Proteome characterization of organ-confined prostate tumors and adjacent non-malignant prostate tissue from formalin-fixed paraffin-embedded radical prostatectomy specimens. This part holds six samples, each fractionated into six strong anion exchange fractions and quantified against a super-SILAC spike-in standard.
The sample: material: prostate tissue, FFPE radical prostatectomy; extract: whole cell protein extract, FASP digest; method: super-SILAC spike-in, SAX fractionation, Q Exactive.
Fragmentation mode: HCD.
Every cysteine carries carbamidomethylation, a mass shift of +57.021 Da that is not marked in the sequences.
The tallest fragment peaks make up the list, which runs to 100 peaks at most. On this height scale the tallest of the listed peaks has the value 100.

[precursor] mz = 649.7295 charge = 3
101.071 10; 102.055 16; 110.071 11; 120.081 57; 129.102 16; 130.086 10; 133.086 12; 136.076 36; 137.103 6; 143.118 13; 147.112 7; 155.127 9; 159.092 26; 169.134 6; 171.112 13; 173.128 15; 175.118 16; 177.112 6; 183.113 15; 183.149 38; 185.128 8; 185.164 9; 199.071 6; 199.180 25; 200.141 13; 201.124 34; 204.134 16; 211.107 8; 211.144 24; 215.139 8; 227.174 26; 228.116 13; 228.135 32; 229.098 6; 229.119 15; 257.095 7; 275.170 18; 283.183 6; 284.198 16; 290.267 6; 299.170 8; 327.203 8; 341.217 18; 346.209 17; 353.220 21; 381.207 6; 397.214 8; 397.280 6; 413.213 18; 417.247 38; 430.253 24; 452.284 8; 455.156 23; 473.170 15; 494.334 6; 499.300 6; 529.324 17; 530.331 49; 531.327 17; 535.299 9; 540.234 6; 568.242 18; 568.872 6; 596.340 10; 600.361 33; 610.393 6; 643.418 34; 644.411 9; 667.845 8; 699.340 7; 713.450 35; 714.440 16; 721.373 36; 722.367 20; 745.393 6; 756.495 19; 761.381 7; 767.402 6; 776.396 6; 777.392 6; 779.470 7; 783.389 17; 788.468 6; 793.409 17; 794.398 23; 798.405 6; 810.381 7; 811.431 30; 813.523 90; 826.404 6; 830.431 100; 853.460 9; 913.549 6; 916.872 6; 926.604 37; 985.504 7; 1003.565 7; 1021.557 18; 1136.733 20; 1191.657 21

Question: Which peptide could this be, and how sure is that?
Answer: LNANPSLTPLLGLLLAAAGK
Posterior probability: 0.99

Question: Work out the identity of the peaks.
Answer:
* 129.102 = y1-H2O
* 130.086 = y1-NH3
* 147.112 = y1
* 200.141 = a2
* 204.134 = y2
* 211.107 = b2-NH3
* 228.135 = b2
* 275.170 = y3
* 284.198 = internal LLG
* 299.170 = b3
* 327.203 = internal LAAA
* 346.209 = y4
* 397.280 = internal LLGL
* 413.213 = b4
* 417.247 = y5
* 494.334 = internal PLLGL
* 530.331 = y6
* 568.872 = y12²⁺
* 610.393 = y13-H2O²⁺
* 643.418 = y7
* 756.495 = y8
* 793.409 = b8-H2O
* 794.398 = b8-NH3
* 811.431 = b8
* 813.523 = y9
* 926.604 = y10
* 1003.565 = b10-H2O
* 1021.557 = b10
* 1136.733 = y12
* 1191.657 = b12

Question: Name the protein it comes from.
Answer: NADH-ubiquinone oxidoreductase chain 5 (MT-ND5, P03915), residues 204 to 223.

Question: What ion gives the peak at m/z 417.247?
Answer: The annotation at m/z 417.247 is y5, which stands for the last 5 residues (AAAGK), charge 1+.

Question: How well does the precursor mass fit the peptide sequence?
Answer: +5.2 ppm, based on a calculated m/z of 649.7261.